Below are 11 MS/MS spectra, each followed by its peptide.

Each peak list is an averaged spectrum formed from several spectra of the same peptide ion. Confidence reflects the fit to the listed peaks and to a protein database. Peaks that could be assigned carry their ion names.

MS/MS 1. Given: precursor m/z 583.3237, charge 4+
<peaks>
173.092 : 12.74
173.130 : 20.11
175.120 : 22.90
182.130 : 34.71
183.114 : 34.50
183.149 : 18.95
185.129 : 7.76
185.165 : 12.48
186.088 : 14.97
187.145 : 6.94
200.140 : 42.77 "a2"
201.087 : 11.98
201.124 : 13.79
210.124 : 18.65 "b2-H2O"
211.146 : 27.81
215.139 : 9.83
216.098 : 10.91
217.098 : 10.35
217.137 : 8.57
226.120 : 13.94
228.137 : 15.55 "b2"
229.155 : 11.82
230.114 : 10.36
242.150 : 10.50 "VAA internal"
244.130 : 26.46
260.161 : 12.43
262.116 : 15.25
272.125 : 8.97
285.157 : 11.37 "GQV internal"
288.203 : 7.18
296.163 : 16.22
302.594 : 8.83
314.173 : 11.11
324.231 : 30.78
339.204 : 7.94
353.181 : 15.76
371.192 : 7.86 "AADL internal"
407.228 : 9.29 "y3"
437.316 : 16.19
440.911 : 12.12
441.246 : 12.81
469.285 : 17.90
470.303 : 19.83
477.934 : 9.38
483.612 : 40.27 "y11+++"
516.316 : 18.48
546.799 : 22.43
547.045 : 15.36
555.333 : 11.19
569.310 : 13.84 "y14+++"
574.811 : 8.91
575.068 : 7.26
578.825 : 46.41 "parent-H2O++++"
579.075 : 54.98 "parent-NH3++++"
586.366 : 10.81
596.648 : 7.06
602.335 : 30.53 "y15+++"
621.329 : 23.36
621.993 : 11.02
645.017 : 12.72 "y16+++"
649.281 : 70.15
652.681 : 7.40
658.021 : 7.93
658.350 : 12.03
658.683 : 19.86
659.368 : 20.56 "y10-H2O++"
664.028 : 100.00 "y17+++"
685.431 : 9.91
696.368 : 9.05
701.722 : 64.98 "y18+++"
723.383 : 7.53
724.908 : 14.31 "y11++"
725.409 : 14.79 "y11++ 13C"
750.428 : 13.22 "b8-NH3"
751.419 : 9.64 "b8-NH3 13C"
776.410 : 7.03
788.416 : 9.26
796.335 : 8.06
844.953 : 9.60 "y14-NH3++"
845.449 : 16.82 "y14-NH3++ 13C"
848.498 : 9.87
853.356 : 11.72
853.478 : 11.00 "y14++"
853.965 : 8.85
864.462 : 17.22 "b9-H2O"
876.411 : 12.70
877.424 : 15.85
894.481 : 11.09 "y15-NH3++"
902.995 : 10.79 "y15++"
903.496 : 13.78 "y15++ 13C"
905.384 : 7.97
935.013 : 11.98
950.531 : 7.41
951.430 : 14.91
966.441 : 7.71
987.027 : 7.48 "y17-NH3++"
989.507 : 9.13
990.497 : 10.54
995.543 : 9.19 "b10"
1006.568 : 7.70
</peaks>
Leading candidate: QVIGQVAADLRAYRRPEPYK (prob. 90%)
Chemical formula: C104H168N32O29
Explained intensity: 40%
Stretches of unproven order: Q1-V2, A7-D9, R11-E17, P18-K20

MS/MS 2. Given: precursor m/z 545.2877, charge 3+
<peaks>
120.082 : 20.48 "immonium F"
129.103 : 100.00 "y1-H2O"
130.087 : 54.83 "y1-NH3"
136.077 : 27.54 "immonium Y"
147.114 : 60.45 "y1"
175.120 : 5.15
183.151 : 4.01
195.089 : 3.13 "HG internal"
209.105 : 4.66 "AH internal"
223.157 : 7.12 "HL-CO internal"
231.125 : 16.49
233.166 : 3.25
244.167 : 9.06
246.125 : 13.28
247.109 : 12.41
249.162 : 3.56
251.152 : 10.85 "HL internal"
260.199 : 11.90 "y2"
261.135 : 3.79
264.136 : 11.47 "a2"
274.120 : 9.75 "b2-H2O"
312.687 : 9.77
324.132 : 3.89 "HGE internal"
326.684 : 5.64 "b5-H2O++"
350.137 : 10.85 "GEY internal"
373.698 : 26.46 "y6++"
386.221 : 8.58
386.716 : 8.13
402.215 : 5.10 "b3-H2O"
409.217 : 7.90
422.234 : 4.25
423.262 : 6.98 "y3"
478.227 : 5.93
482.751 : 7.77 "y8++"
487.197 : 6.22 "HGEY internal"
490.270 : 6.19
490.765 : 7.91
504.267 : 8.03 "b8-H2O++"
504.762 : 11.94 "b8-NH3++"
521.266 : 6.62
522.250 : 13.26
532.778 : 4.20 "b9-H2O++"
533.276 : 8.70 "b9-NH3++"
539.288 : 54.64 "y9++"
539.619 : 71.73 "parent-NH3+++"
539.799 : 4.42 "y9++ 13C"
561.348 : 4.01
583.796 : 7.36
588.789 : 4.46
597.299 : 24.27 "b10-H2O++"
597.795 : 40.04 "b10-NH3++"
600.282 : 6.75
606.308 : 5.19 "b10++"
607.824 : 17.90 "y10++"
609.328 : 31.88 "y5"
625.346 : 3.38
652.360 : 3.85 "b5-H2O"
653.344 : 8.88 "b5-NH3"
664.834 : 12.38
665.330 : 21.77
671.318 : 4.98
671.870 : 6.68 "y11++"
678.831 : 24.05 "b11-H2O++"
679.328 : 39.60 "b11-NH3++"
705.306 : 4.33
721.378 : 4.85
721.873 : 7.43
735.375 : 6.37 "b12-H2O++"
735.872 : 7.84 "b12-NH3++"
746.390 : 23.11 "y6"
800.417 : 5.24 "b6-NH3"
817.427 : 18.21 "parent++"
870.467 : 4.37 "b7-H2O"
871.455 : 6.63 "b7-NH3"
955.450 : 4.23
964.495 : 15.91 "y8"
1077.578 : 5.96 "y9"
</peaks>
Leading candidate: QYKHLFAHGEYIK (prob. 99%)
Chemical formula: C78H112N20O19
Explained intensity: 78%
Stretches of unproven order: Q1-Y2, F6-A7, G9-E10

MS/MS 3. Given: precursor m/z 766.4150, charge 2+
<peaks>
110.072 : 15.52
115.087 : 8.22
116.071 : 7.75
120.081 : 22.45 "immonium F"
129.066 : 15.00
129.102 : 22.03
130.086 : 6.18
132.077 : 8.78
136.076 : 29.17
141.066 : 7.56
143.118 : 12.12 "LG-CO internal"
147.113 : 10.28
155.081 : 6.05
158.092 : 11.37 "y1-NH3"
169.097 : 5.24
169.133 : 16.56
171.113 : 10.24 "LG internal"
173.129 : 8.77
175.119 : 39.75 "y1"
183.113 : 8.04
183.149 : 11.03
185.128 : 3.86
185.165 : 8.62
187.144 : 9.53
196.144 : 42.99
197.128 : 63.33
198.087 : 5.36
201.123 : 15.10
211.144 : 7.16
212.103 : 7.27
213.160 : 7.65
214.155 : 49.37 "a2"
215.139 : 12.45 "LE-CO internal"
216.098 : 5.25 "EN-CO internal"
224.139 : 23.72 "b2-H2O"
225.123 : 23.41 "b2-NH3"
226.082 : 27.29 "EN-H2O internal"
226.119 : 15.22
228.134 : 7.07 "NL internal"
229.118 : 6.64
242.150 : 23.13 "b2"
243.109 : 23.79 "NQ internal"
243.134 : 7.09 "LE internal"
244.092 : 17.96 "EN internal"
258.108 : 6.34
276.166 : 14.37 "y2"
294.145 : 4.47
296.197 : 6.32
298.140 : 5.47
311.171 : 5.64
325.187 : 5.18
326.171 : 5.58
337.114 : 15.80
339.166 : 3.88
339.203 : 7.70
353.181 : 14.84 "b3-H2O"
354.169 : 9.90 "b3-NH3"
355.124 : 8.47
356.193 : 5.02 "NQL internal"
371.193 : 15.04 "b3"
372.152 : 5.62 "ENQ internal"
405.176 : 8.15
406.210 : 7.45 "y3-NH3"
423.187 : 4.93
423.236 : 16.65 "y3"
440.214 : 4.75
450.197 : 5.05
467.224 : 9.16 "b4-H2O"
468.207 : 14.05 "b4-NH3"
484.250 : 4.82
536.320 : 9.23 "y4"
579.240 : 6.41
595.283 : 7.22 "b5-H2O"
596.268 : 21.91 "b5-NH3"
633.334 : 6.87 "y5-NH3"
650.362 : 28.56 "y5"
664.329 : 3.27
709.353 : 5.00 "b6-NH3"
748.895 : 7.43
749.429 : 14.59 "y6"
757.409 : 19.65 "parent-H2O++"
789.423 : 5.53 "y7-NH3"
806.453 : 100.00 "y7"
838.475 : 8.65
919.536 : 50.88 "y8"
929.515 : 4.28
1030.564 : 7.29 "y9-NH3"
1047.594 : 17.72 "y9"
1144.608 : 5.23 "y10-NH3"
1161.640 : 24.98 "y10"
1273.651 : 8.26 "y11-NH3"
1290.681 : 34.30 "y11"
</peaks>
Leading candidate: QLENQLGVNLFTR (prob. 99%)
Chemical formula: C67H110N20O21
Explained intensity: 61%
Stretches of unproven order: Q1-L2

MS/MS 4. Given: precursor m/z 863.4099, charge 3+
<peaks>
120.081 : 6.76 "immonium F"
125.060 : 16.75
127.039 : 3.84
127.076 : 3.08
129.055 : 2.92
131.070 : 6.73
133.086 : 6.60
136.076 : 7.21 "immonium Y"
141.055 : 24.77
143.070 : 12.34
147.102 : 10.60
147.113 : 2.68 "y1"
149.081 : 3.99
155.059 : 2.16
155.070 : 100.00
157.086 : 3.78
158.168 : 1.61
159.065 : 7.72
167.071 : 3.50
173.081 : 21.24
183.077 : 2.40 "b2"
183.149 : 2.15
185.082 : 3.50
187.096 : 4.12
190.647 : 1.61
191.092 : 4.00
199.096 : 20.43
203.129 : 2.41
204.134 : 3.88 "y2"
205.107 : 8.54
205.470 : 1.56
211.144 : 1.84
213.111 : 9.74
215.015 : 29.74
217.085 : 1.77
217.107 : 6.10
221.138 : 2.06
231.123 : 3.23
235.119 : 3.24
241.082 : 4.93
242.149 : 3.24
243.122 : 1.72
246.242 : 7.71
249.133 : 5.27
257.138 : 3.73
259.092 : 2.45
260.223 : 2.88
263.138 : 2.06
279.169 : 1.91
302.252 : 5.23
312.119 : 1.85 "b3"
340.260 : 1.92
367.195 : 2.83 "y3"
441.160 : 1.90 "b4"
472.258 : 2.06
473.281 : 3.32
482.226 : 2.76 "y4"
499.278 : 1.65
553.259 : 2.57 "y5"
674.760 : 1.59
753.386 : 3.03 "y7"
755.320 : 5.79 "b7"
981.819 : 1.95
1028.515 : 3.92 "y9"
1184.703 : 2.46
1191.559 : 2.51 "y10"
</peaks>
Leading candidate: Q(pyro)AEESNLQSLVSQYFQTVADYGK (prob. 90%)
Chemical formula: C114H170N28O41
Explained intensity: 11%
Stretches of unproven order: Q1-A2, S5-L7, Q8-Q13, F15-Q16, T17-V18

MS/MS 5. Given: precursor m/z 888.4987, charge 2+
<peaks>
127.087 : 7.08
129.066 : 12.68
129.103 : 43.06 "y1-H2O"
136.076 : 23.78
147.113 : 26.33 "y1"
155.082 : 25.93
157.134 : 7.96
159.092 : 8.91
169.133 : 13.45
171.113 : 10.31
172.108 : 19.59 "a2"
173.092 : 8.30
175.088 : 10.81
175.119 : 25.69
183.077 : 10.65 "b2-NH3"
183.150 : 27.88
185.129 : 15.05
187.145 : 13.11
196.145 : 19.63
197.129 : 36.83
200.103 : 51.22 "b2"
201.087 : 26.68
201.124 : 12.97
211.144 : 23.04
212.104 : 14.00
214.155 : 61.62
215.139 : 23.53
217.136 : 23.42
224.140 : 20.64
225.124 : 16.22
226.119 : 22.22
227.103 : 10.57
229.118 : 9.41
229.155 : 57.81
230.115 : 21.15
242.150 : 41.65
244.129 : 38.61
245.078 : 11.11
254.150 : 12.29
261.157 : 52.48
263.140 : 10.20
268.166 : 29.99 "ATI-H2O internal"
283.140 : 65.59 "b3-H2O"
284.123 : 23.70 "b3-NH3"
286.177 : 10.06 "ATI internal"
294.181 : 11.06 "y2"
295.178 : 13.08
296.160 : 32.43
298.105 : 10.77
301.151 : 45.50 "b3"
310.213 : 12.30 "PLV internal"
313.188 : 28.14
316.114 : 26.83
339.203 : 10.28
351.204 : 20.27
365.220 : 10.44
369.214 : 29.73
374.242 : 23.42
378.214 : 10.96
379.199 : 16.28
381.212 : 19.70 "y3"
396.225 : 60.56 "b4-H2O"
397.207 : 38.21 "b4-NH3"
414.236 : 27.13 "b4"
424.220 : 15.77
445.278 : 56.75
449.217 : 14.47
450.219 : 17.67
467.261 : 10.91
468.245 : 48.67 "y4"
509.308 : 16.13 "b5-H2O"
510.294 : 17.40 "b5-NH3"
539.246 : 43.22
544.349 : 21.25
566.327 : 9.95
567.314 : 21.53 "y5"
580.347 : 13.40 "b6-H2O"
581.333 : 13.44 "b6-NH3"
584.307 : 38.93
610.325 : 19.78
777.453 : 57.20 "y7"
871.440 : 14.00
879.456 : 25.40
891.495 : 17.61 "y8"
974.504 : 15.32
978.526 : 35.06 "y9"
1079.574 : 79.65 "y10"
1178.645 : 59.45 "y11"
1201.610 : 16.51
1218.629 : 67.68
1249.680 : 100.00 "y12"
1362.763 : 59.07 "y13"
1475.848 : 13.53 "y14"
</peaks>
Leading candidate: QATIIAVTSNPLVSSFK (prob. 99%)
Chemical formula: C80H134N20O25
Explained intensity: 43%
Stretches of unproven order: Q1-A2, P11-L12

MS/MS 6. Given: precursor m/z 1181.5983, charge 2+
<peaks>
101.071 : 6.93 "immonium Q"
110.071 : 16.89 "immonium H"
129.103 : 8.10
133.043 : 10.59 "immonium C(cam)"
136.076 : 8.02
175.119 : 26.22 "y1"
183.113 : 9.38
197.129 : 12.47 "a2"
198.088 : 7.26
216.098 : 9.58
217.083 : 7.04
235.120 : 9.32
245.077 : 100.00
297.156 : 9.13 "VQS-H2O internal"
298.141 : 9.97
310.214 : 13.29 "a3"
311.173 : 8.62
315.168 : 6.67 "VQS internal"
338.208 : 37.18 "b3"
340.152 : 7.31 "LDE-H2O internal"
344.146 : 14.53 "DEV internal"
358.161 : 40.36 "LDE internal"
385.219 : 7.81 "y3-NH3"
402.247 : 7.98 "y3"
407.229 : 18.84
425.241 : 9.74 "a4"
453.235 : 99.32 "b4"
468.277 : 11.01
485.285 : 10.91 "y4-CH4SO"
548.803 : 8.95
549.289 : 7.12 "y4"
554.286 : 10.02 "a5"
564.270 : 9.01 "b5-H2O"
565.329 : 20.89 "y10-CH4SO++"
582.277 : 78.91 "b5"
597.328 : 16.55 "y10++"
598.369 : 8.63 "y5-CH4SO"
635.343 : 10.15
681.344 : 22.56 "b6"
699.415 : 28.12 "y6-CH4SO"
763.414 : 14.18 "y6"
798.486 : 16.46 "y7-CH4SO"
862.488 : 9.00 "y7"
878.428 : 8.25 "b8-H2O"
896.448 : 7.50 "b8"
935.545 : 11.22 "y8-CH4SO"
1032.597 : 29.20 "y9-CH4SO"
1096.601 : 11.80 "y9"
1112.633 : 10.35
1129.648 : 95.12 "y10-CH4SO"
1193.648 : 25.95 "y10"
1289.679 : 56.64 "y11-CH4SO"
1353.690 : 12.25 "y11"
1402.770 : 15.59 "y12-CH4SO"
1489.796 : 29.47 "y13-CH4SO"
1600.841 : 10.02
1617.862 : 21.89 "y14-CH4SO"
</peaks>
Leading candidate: Q(pyro)LLDEVQSIC(cam)PPHVTIM(ox)QVR (prob. 99%)
Chemical formula: C102H168N28O32S2
Explained intensity: 79%
Stretches of unproven order: Q1-L3, Q7-S8, P12-H13, T15-I16, Q18-V19

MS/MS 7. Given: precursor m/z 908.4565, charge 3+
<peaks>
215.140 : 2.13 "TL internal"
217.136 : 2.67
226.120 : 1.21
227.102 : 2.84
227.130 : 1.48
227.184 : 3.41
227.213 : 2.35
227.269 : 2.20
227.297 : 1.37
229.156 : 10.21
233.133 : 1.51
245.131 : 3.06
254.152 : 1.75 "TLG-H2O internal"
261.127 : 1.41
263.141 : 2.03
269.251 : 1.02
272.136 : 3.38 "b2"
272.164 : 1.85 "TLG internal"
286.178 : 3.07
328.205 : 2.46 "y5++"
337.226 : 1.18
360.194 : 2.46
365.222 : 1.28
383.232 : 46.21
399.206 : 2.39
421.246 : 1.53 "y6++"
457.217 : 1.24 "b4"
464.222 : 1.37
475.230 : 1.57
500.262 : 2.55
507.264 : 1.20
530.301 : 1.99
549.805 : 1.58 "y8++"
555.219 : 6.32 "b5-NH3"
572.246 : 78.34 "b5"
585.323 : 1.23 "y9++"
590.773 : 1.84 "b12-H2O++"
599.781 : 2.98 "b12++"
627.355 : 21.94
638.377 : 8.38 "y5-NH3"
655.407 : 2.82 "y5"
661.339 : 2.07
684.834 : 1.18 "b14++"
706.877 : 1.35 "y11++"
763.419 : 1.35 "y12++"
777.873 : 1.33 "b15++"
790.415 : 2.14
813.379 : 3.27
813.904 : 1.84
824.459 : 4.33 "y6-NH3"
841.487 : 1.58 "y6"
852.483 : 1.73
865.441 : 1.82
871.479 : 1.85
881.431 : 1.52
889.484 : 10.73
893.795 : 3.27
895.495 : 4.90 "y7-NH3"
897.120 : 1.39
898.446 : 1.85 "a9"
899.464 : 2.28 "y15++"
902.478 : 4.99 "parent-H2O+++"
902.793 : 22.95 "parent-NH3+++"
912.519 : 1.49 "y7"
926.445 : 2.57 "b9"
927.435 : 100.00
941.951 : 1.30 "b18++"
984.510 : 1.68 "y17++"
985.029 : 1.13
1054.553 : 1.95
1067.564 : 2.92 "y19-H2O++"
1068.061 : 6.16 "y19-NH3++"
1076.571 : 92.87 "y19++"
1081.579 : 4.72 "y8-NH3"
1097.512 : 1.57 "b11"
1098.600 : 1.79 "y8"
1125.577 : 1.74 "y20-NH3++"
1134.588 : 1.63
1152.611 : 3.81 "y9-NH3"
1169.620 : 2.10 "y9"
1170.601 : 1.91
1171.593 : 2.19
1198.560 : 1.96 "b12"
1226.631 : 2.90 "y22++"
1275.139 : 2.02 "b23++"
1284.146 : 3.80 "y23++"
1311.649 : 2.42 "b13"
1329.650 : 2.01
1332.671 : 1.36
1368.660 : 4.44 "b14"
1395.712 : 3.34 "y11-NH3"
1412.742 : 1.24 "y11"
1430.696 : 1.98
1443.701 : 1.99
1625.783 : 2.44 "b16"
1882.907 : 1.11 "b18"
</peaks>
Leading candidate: RDNADPSGLGNTLGWAWAWPLNRR (prob. 99%)
Chemical formula: C121H179N39O34
Explained intensity: 54%
Stretches of unproven order: N3-A4, P6-S7, G8-L9, G10-N11, P20-R23

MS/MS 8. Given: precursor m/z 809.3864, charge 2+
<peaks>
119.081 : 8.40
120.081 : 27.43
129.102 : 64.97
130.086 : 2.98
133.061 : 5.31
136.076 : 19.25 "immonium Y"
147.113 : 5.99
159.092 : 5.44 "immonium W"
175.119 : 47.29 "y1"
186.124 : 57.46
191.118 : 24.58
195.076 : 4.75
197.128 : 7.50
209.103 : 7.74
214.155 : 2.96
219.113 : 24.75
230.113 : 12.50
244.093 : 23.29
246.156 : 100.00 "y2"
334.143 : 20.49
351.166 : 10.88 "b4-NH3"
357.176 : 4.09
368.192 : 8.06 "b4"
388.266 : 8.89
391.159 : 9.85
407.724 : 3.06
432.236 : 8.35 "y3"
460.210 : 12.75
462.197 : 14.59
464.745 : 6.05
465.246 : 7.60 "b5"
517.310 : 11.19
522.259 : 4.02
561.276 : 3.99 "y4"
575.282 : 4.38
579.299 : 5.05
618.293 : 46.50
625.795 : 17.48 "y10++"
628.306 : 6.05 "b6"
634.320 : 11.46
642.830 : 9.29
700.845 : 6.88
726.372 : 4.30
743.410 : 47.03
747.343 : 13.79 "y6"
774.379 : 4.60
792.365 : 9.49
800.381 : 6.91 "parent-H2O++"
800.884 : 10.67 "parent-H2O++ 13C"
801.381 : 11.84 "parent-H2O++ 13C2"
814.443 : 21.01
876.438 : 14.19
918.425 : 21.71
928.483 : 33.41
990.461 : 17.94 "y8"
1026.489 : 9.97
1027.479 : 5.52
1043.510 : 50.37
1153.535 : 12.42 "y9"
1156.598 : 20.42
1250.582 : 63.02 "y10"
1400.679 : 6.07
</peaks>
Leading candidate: Q(pyro)AGKPYDKDAEWAR (prob. 99%)
Chemical formula: C72H104N20O23
Explained intensity: 34%
Stretches of unproven order: Q1-K4, D7-K8, D9-A10

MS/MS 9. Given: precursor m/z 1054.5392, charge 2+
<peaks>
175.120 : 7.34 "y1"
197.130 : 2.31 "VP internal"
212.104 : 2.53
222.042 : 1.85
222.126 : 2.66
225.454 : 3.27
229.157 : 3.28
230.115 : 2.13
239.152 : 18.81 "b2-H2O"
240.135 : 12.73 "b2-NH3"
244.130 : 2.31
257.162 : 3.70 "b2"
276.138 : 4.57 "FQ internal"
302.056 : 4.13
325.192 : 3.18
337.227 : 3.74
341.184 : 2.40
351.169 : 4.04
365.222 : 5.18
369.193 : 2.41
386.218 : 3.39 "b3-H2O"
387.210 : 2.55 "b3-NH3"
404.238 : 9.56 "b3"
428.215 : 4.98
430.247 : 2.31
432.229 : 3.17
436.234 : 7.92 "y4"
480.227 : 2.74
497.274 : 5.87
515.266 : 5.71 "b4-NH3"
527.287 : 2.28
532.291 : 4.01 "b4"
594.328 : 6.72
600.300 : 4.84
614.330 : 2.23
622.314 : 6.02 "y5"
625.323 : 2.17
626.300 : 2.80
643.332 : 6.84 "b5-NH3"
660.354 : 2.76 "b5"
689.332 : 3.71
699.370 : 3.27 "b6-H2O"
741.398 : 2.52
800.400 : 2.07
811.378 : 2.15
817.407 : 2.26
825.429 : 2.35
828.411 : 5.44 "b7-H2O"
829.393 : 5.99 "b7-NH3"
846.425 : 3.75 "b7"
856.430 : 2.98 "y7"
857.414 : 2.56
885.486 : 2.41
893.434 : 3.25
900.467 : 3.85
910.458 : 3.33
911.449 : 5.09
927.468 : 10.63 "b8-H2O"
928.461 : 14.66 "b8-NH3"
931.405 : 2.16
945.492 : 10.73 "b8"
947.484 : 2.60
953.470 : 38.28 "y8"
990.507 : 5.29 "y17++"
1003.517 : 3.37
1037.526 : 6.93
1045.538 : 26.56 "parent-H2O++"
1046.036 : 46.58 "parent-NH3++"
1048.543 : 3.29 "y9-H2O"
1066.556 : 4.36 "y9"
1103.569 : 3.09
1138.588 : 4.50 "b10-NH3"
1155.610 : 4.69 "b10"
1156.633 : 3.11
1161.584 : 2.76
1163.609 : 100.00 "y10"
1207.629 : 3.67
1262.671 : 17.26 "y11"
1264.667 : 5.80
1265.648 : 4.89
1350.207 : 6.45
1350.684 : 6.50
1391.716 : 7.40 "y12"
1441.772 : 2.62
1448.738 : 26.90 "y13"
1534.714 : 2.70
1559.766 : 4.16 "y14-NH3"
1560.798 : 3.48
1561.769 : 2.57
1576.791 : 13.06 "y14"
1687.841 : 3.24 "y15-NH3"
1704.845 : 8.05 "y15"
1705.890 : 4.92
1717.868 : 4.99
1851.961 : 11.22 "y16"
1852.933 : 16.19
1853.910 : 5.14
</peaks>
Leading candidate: QKFQQGEVPLPSFWGGFR (prob. 99%)
Chemical formula: C100H142N26O25
Explained intensity: 69%
Stretches of unproven order: S12-F13, G15-F17

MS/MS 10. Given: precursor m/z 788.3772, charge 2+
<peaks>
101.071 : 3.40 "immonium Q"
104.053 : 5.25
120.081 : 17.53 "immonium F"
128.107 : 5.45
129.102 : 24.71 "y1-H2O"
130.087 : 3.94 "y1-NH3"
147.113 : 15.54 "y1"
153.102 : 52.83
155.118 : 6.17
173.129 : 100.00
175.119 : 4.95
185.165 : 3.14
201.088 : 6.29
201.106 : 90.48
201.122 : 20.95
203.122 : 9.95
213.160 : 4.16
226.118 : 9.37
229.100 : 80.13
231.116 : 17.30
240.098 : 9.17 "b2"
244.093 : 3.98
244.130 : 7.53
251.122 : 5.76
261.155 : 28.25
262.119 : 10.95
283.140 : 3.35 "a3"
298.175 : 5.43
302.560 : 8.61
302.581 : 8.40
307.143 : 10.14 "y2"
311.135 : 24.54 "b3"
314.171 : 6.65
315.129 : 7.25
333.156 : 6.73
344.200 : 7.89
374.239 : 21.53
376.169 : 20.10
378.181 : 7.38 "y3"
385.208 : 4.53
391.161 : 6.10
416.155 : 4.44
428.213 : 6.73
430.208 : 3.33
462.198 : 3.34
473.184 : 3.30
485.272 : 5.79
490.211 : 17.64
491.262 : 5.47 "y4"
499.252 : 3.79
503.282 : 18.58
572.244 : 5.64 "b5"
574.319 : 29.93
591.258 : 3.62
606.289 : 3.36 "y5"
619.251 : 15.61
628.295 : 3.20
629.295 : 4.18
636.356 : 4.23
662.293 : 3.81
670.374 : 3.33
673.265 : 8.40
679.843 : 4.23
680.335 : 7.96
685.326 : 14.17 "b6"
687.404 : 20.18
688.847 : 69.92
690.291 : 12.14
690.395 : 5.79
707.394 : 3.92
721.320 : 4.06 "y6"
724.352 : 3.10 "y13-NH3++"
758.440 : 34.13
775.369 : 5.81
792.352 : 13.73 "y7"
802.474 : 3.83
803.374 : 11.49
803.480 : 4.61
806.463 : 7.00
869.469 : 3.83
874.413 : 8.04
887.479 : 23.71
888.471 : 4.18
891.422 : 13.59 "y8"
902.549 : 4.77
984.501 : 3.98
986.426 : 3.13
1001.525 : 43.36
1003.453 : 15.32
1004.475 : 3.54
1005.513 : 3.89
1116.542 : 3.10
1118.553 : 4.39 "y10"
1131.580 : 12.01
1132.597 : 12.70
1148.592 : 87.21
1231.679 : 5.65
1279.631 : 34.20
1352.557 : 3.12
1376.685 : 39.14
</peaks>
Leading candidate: Q(pyro)QAFNLVADDLAC(cam)K (prob. 90%)
Chemical formula: C68H106N18O23S
Explained intensity: 13%
Stretches of unproven order: Q1-Q2

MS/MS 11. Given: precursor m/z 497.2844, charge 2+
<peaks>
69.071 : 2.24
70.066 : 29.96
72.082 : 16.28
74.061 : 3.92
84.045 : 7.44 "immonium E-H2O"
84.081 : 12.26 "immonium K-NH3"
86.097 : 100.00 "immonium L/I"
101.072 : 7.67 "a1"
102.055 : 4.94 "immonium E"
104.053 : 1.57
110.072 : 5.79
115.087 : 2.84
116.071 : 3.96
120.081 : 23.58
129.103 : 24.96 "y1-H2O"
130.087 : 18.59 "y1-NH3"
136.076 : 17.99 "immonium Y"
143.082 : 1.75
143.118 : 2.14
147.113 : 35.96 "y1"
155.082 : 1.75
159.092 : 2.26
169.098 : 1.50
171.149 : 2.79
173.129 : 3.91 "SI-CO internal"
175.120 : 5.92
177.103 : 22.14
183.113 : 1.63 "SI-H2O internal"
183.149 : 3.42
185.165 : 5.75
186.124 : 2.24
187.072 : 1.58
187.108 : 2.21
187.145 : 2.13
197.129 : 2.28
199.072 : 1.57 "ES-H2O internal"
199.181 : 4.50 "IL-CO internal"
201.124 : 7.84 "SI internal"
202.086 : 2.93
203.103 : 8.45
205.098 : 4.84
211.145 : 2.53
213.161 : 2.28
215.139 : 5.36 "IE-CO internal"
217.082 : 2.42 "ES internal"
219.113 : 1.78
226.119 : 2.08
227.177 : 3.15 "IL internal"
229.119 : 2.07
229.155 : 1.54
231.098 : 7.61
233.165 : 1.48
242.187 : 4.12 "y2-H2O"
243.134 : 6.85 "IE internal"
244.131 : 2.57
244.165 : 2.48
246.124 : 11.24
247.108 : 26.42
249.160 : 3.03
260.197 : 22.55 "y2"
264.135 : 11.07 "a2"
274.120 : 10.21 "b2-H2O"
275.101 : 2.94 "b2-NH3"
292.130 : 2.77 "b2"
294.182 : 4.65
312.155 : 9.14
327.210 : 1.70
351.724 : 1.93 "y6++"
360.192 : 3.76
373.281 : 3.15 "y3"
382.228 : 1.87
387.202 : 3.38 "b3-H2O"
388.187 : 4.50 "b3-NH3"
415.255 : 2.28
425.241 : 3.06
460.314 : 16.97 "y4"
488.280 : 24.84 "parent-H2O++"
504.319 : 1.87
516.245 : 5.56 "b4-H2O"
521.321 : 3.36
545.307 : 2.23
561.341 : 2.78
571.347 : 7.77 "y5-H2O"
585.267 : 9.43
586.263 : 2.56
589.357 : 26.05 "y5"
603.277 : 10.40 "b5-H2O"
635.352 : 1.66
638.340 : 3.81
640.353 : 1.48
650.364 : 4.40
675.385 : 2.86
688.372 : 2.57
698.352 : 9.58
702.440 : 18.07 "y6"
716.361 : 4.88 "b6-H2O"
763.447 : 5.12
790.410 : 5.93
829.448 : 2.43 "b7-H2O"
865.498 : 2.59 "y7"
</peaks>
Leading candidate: QYIESILK (prob. 99%)
Chemical formula: C46H76N10O14
Explained intensity: 59%
Stretches of unproven order: none

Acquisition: This sample is of Escherichia coli origin. MS/MS fragmentation: HCD.